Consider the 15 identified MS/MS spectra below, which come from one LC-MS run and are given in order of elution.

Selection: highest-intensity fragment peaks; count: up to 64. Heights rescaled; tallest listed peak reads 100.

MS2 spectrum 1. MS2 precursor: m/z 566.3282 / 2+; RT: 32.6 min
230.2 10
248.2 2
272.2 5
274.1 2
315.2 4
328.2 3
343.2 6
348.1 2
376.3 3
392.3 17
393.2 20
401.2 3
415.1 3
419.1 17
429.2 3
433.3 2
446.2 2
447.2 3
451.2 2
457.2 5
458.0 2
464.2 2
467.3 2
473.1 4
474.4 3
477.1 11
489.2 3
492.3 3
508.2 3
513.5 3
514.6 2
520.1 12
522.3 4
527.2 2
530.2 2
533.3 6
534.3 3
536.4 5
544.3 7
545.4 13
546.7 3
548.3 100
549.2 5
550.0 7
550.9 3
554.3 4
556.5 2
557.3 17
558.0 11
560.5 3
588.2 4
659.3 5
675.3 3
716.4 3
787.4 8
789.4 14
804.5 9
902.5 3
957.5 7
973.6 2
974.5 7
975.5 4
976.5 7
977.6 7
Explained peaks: 544.3 y5 | 675.3 y6 +M | 789.4 y7 +N | 343.2 b1 +(+229.16)-I | 457.2 b2 +N | 588.2 b3 +M | 659.3 b4 +A | 716.4 b5 +G | 787.4 b6 +A | 957.5 b7 +K(+42.01) | 328.2 y2-NH3 | 527.2 y5-NH3 | 315.2 a1 | 429.2 a2 | 557.3 parent-H2O 2+
Best match: (+229.16)-INMAGAK(+42.01)R
P(correct): 99%
Elemental formula: C45[13C]4H87N14[15N]O13S; Error: -1.3 ppm; Protein: G2/mitotic-specific cyclin-B1 (CCNB1, P14635); Protein positions: 19-26

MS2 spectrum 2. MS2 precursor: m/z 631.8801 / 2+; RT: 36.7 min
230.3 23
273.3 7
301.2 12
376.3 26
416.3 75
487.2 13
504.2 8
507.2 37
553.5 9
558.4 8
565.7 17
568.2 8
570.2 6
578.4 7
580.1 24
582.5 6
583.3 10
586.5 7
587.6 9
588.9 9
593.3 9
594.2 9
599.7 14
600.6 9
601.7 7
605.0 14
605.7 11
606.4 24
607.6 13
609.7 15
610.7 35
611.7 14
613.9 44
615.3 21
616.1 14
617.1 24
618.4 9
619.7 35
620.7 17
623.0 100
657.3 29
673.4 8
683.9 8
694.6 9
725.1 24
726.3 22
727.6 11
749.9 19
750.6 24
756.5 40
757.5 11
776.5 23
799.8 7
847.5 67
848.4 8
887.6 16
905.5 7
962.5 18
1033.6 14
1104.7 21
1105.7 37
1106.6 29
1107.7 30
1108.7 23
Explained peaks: 376.3 y1 +K(+229.16) | 507.2 y2 +M | 606.4 y3 +V | 776.5 y4 +K(+42.01) | 847.5 y5 +A | 962.5 y6 +D | 301.2 b1 +(+229.16)-A | 416.3 b2 +D | 487.2 b3 +A | 657.3 b4 +K(+42.01) | 756.5 b5 +V | 887.6 b6 +M | 273.3 a1 | 623.0 parent-H2O 2+ | 757.5 b5 M+1 | 848.4 y5 M+1
Best match: (+229.16)-ADAK(+42.01)VMK(+229.16)
P(correct): 99%
Elemental formula: C50[13C]8H101N11[15N]2O15S; Error: -1.1 ppm; Protein: DNA topoisomerase 1 (TOP1, P11387); Protein positions: 670-676

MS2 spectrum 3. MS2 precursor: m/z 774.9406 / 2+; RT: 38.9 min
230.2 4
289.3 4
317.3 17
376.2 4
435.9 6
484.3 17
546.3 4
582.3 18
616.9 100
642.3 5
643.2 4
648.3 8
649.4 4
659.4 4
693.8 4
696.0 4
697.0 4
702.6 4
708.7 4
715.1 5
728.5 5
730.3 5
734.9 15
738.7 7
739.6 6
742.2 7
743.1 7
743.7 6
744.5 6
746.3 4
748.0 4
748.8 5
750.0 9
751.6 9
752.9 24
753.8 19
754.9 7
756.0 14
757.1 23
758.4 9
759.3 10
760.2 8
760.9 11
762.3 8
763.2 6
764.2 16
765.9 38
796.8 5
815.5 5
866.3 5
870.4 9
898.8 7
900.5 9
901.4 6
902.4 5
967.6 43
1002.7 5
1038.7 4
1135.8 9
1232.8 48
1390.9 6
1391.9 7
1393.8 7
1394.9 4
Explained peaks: 870.4 y7 | 435.9 y7 2+ | 967.6 y8 +P | 484.3 y8 2+ | 1038.7 y9 +A | 1135.8 y10 +P | 1232.8 y11 +P | 616.9 y11 2+ | 317.3 b1 +(+229.16)-S | 582.3 b4 +PPA | 659.4 y5-NH3 | 758.4 b6-H2O | 289.3 a1 | 765.9 parent-H2O 2+
Best match: (+229.16)-SPPAPPPYK(+42.01)APR
P(correct): 90%
Elemental formula: C70[13C]4H114N17[15N]O18; Error: +0.2 ppm; Protein: Histone-lysine N-methyltransferase 2B (KMT2B, Q9UMN6); Protein positions: 2288-2299

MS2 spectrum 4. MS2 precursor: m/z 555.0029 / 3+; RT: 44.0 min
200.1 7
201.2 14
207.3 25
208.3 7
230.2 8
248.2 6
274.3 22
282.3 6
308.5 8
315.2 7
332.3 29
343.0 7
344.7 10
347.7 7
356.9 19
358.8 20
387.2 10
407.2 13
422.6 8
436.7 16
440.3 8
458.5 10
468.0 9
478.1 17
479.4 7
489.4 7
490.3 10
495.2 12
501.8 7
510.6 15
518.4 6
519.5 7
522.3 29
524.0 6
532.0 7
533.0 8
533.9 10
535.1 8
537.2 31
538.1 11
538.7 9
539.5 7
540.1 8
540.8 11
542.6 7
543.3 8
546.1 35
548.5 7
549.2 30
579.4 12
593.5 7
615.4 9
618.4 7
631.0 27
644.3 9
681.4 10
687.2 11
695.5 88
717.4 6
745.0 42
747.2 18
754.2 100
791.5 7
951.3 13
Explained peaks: 274.3 y2 +VR | 644.3 y5 +AK(+42.01)E | 791.5 y6 +F | 538.7 y9 2+ +EGV | 358.8 b2 2+ +(+229.16)-K(+229.16)E | 510.6 b5 2+ +GVF | 546.1 b6 2+ +A | 631.0 b7 2+ +K(+42.01) | 695.5 b8 2+ +E | 745.0 b9 2+ +V | 387.2 b3 2+ or y6-H2O 2+ | 436.7 b4 2+ or y7-H2O 2+ | 537.2 b6-H2O 2+ or b6-NH3 2+ | 549.2 parent-H2O 3+
Best match: (+229.16)-K(+229.16)EGVFAK(+42.01)EVR
P(correct): 99%
Elemental formula: C70[13C]8H129N17[15N]2O20; Error: -0.1 ppm; Protein: Fatty acid synthase (FASN, P49327); Protein positions: 667-676

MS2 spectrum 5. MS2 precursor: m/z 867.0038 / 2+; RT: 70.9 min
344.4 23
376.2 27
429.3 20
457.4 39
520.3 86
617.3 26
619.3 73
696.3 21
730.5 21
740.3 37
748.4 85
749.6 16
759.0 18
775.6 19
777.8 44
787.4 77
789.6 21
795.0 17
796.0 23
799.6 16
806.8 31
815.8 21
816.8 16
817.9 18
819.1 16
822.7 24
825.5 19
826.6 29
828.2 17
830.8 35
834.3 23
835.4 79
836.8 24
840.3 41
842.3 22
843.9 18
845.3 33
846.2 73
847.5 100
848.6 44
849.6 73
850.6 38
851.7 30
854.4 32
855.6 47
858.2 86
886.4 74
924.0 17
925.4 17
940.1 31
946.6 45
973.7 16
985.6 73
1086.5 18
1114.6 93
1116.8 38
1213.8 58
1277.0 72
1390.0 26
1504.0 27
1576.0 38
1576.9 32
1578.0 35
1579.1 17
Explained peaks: 376.2 y1 +K(+229.16) | 520.3 y3 +GS | 619.3 y4 +V | 748.4 y5 +E | 847.5 y6 +V | 946.6 y7 +V | 1116.8 y8 +K(+42.01) | 1277.0 y9 +C(+57.02) | 1390.0 y10 +I | 344.4 b1 +(+229.16)-N | 457.4 b2 +I | 617.3 b3 +C(+57.02) | 787.4 b4 +K(+42.01) | 886.4 b5 +V | 985.6 b6 +V | 1114.6 b7 +E | 1213.8 b8 +V | 730.5 y5-H2O | 429.3 a2 | 858.2 parent-H2O 2+ | 848.6 y6 M+1
Best match: (+229.16)-NIC(+57.02)K(+42.01)VVEVGSK(+229.16)
P(correct): 99%
Elemental formula: C70[13C]8H135N17[15N]2O22S; Error: -1.6 ppm; Protein: Pyruvate kinase PKM (PKM, P14618); Protein positions: 163-173

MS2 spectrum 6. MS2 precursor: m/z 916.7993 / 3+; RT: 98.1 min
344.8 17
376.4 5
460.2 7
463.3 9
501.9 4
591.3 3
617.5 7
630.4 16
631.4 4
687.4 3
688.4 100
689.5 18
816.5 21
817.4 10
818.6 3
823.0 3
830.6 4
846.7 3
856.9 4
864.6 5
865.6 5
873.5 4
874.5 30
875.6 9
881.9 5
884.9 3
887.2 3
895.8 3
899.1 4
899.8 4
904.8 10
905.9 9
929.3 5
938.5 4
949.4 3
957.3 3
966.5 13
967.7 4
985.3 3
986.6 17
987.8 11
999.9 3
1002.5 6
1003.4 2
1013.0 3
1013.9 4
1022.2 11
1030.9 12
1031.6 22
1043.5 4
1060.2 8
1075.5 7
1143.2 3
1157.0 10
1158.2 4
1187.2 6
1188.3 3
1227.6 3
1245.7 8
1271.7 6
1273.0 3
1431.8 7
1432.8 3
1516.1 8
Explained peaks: 376.4 y1 +K(+229.16) | 463.3 y2 +S | 591.3 y3 +Q | 688.4 y4 +P | 344.8 y4 2+ | 817.4 y5 +E | 874.5 y6 +G | 1002.5 y7 +Q | 501.9 y7 2+ | 617.5 y10 2+ +GSS | 881.9 y15 2+ | 1060.2 y18 2+ +WGL | 460.2 b2 +(+229.16)-MV | 630.4 b3 +K(+42.01) | 816.5 b4 +W | 873.5 b5 +G | 986.6 b6 +L | 1043.5 b7 +G | 1271.7 b9 +LD | 830.6 b13 2+ | 966.5 b16 2+ +SQG | 1030.9 b17 2+ +E | 1187.2 b20 2+ +PQS | 1022.2 b17-H2O 2+ | 631.4 b3 M+1 | 689.5 y4 M+1 | 818.6 y5 M+1 | 875.6 y6 M+1 | 987.8 b6 M+1 | 1003.4 y7 M+1
Best match: (+229.16)-MVK(+42.01)WGLGLDDEGSSQGEPQSK(+229.16)
P(correct): 99%
Elemental formula: C113[13C]8H192N28[15N]2O40S; Error: -3.0 ppm; Protein: CREB-binding protein (CREBBP, Q92793); Protein positions: 1742-1762

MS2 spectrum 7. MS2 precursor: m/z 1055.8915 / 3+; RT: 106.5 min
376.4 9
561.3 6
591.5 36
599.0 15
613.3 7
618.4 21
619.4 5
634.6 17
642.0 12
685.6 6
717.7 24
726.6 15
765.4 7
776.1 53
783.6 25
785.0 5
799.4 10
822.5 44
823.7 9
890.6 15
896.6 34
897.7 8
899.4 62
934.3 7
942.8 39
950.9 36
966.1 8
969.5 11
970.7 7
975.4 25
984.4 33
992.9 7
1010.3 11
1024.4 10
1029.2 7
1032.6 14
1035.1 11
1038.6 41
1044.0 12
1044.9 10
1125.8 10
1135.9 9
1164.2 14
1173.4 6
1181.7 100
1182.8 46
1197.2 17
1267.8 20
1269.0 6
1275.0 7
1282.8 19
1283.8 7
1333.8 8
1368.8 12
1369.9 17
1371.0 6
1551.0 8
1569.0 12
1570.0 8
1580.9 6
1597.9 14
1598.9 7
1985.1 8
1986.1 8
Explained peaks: 376.4 y1 +K(+229.16) | 561.3 y3 +GQ | 618.4 y4 +G | 765.4 y5 +F | 822.5 y6 +G | 969.5 y7 +F | 1181.7 y9 +PD | 591.5 y9 2+ | 1282.8 y10 +T | 642.0 y10 2+ | 1369.9 y11 +S | 1597.9 y13 +NN | 799.4 y13 2+ | 1135.9 y21 2+ | 613.3 b4 | 783.6 b5 +K(+42.01) | 896.6 b6 +I | 1125.8 b9 +GGD | 599.0 b10 2+ +A | 1267.8 b11 +A | 634.6 b11 2+ | 1368.8 b12 +T | 1569.0 b14 +TV | 785.0 b14 2+ | 942.8 b17 2+ +NNS | 1985.1 b18 +T | 1275.0 b23 2+ | 1580.9 y13-NH3 | 726.6 b13-H2O 2+ | 1551.0 b14-H2O | 776.1 b14-H2O 2+ | 984.4 b18-H2O 2+ | 1032.6 b19-H2O 2+ | 619.4 y4 M+1 | 897.7 b6 M+1 | 1182.8 y9 M+1 | 1283.8 y10 M+1 | 1371.0 y11 M+1 | 1570.0 b14 M+1 | 1598.9 y13 M+1 | 1986.1 b18 M+1
Best match: (+229.16)-QIAAK(+42.01)IGGDAATTVNNSTPDFGFGGQK(+229.16)
P(correct): 99%
Elemental formula: C133[13C]8H223N35[15N]2O45; Error: +0.6 ppm; Protein: Far upstream element-binding protein 2 (KHSRP, Q92945); Protein positions: 83-109

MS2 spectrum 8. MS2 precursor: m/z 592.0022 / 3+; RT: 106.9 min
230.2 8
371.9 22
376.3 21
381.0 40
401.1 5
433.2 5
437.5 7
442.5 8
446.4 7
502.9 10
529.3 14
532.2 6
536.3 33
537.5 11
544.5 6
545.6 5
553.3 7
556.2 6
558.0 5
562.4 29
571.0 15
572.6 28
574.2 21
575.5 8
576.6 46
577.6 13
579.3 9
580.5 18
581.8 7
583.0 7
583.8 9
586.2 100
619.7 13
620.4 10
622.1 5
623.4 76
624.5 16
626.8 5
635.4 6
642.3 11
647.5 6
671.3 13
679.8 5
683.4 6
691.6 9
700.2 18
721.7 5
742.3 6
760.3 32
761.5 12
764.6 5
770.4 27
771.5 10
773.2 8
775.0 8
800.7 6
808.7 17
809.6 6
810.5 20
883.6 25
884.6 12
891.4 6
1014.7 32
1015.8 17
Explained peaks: 376.3 y1 +K(+229.16) | 536.3 y2 +C(+57.02) | 760.3 y4 +HS | 381.0 y4 2+ | 891.4 y5 +M | 446.4 y5 2+ | 502.9 y6 2+ +L | 529.3 b2 +(+229.16)-WI | 770.4 b4 +LQ | 883.6 b5 +L | 442.5 b5 2+ | 1014.7 b6 +M | 576.6 b7 2+ +H | 700.2 b9 2+ +SC(+57.02) | 742.3 y4-H2O | 433.2 b5-H2O 2+ | 623.4 y8 2+ or y3 | 586.2 parent-H2O 3+ | 537.5 y2 M+1 | 771.5 b4 M+1 | 884.6 b5 M+1 | 1015.8 b6 M+1
Best match: (+229.16)-WILQLMHSC(+57.02)K(+229.16)
P(correct): 99%
Elemental formula: C75[13C]8H134N18[15N]2O18S2; Error: +0.7 ppm; Protein: Exocyst complex component 2 (EXOC2, Q96KP1); Protein positions: 380-389

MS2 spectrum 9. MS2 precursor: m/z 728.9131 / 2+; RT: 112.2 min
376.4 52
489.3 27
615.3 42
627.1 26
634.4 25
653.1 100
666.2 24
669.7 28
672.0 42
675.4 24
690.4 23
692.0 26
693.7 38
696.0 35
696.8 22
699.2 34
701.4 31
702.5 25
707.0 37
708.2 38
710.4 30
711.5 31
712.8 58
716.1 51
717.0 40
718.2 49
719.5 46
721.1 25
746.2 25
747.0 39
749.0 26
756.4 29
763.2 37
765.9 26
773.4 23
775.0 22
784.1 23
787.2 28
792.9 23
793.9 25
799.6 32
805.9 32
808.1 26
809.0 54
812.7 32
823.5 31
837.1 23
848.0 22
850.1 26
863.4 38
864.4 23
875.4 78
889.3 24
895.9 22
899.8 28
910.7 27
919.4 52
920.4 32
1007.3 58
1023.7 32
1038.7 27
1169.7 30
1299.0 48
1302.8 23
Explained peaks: 710.4 y5 | 823.5 y6 +L | 1023.7 y8 +LS | 634.4 b4 | 875.4 b6 +LQ | 1038.7 b7 +Y | 1169.7 b8 +M | 719.5 parent-H2O 2+
Best match: (+229.16)-GFLSLQYMIR
P(correct): 90%
Elemental formula: C65[13C]4H110N15[15N]O16S; Error: +0.4 ppm; Protein: Cell cycle checkpoint protein RAD1 (RAD1, O60671); Protein positions: 249-258

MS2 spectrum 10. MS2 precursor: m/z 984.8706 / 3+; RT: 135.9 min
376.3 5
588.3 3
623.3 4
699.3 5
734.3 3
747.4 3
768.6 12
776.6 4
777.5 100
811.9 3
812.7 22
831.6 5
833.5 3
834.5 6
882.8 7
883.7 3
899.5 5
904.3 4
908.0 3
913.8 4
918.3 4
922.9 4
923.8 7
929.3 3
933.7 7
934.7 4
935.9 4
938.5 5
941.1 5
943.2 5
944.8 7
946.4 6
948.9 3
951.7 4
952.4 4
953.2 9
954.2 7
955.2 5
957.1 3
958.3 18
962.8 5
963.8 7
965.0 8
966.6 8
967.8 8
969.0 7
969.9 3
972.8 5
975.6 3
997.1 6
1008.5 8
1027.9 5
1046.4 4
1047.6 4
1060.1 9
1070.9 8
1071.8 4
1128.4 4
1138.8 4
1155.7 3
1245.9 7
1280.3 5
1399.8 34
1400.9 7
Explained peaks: 376.3 y1 +K(+229.16) | 834.5 y5 | 933.7 y6 +V | 1047.6 y7 +N | 1245.9 y9 +PT | 777.5 y12 2+ +PPN | 899.5 y14 2+ +DE | 812.7 b5 | 1155.7 b8 +PVF | 1399.8 b10 +DE | 1060.1 b17 2+ | 768.6 y12-H2O 2+ | 965.0 y15-NH3 2+ | 1138.8 b8-NH3 | 934.7 y6 M+1 | 1400.9 b10 M+1
Best match: (+229.16)-GEK(+42.01)ILPVFDEPPNPTNVEESLK(+229.16)
P(correct): 90%
Elemental formula: C128[13C]8H216N28[15N]2O42; Error: +0.1 ppm; Protein: Tropomodulin-3 (TMOD3, Q9NYL9); Protein positions: 170-191

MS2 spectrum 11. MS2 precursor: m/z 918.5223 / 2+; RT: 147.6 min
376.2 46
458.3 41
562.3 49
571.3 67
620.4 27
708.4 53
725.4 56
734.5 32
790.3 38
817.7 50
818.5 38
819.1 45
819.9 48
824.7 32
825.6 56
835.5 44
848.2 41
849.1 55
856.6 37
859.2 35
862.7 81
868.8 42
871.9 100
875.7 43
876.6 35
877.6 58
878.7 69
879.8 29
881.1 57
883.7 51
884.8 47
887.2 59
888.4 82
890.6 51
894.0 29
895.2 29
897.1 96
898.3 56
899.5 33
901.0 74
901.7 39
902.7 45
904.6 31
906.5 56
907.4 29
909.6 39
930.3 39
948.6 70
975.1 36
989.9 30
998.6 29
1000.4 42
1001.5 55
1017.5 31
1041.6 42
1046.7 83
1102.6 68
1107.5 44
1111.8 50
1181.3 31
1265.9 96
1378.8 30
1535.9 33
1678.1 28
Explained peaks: 376.2 y1 +K(+229.16) | 562.3 y2 +W | 725.4 y3 +Y | 888.4 y4 +Y | 1001.5 y5 +L | 1102.6 y6 +T | 1378.8 y8 +IY | 458.3 b2 +(+229.16)-DL | 571.3 b3 +I | 734.5 b4 +Y | 835.5 b5 +T | 948.6 b6 +L | 909.6 parent-H2O 2+
Best match: (+229.16)-DLIYTLYYWK(+229.16)
P(correct): 99%
Elemental formula: C86[13C]8H136N14[15N]2O21; Error: +1.4 ppm; Protein: Tissue factor (F3, P13726); Protein positions: 182-191

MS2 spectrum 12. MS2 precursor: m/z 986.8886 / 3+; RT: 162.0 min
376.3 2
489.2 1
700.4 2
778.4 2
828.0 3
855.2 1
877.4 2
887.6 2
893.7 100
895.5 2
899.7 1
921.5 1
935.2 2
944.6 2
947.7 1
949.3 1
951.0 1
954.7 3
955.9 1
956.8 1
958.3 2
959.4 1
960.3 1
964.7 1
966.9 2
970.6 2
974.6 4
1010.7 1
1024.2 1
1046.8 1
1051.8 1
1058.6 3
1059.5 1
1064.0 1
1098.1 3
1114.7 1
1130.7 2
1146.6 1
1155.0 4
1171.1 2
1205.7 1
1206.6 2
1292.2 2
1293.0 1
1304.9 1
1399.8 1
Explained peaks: 376.3 y1 +K(+229.16) | 1058.6 y7 | 974.6 b7 | 778.4 b13 2+ | 828.0 b14 2+ +V | 877.4 b15 2+ +V | 1059.5 y7 M+1
Best match: (+229.16)-GMSLNLEPDNVGVVVFGNDK(+42.01)LIK(+229.16)
P(correct): 90%
Elemental formula: C127[13C]8H222N30[15N]2O39S; Error: +4.7 ppm; Protein: ATP synthase F(1) complex subunit alpha, mitochondrial (ATP5F1A, P25705); Protein positions: 104-126

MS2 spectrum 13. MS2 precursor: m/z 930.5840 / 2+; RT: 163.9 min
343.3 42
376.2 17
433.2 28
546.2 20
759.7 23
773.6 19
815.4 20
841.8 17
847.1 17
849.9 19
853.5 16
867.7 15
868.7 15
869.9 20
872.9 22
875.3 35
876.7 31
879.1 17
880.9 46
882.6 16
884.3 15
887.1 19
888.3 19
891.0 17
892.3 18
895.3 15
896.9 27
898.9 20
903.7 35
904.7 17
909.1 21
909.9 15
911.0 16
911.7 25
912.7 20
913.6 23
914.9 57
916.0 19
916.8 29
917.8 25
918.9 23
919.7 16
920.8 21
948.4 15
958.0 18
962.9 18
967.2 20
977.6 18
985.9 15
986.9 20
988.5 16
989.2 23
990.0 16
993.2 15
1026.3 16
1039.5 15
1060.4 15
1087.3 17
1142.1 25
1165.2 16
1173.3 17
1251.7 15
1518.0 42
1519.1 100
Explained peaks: 376.2 y1 +K(+229.16) | 433.2 y2 +G | 546.2 y3 +I | 875.3 y6 +SLE | 988.5 y7 +L | 1518.0 y12 | 759.7 y12 2+ | 343.3 b1 +(+229.16)-I | 773.6 b5
Best match: (+229.16)-IPGIYVLSLEIGK(+229.16)
P(correct): 99%
Elemental formula: C83[13C]8H152N16[15N]2O22; Error: -0.2 ppm; Protein: Palmitoyl-protein thioesterase 1 (PPT1, P50897); Protein positions: 62-74

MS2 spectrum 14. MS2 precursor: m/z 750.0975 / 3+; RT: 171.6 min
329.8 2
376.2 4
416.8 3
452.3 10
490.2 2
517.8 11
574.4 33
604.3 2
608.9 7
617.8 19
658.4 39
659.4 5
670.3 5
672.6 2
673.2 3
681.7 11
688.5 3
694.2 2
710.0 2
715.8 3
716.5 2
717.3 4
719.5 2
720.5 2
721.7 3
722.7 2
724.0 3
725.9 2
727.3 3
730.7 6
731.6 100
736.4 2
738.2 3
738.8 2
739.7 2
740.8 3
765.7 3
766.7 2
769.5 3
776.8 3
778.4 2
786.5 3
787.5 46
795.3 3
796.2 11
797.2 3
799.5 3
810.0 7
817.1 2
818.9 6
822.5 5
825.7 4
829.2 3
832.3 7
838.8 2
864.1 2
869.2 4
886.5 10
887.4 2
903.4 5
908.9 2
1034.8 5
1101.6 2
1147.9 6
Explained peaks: 376.2 y1 +K(+229.16) | 490.2 y2 +N | 658.4 y4 +PA | 787.5 y5 +E | 886.5 y6 +V | 1101.6 y8 +SQ | 719.5 b5 | 903.4 b7 +LA | 452.3 b7 2+ | 517.8 b8 2+ +M | 574.4 b9 2+ +L | 617.8 b10 2+ +S | 681.7 b11 2+ +Q | 731.6 b12 2+ +V | 796.2 b13 2+ +E | 659.4 y4 M+1 | 887.4 y6 M+1
Best match: (+229.16)-TAAFVLAMLSQVEPANK(+229.16)
P(correct): 99%
Elemental formula: C96[13C]8H172N22[15N]2O28S; Error: +0.2 ppm; Protein: ATP-dependent RNA helicase DDX19B (DDX19B, Q9UMR2); Protein positions: 145-161

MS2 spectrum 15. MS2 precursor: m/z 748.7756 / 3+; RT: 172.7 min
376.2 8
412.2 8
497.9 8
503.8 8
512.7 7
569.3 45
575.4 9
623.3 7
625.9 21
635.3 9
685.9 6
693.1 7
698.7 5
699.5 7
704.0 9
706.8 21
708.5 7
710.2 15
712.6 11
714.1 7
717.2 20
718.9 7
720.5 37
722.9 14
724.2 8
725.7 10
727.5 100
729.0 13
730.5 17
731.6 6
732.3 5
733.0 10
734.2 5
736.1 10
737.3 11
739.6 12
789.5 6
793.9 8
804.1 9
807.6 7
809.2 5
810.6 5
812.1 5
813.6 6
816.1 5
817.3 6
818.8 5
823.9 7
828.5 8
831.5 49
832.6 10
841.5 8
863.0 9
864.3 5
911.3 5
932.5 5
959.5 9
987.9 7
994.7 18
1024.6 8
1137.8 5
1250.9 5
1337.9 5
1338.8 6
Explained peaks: 635.3 y5 | 831.5 y7 +PV | 994.7 y8 +Y | 497.9 y8 2+ | 710.2 b4 | 1024.6 b7 +LSN | 1137.8 b8 +L | 569.3 b8 2+ | 1250.9 b9 +L | 625.9 b9 2+ | 813.6 y7-H2O | 832.6 y7 M+1
Best match: (+229.16)-AFVYLSNLLYPVPLIHR
P(correct): 99%
Elemental formula: C107[13C]4H171N24[15N]O24; Error: +0.7 ppm; Protein: Kinesin-like protein KIF1B (KIF1B, O60333); Protein positions: 976-992

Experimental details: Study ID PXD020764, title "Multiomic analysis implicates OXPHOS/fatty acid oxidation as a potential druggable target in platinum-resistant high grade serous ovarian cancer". Sample origin: Homo sapiens. Recorded for this sample: material: cells; health: high grade serous ovarian cancer; extract: acetyl-lysine peptide enrichment (acetylome); multiplexed conditions: cell line pairs (platinum-sensitive and resistant), carboplatin 8 h, 24 h or vehicle, plus bridge channel. Cleaved with trypsin. Mass spectrometer: Orbitrap Fusion. Fragmentation method: CID. Fragment m/z values are accurate only to about 0.5.